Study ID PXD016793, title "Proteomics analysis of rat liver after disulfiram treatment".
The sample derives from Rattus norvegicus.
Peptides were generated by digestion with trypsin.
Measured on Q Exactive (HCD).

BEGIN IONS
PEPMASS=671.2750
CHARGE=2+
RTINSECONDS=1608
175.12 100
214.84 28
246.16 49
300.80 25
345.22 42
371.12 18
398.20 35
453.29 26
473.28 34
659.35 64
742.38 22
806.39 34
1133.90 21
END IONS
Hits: {"EGDSM[+15.9949]M[+15.9949]GEQVAR": "very strong"}
Mods: oxidation on M5 and oxidation on M6
Mass error: +1.3 ppm
Intensity explained: 69%
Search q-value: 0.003
Protein match: Prostaglandin reductase 1 (Ptgr1, P97584)
Protein positions: 59-70
Precursor neutral mass: 1340.535 Da
Order not fixed by the main ion series: E1-M5, G7-E8
Annotated peaks: 175.12 = y1 | 659.35 = y6 | 246.16 = y2 | 345.22 = y3 | 806.39 = y7 | 473.28 = y4 | 371.12 = b4-18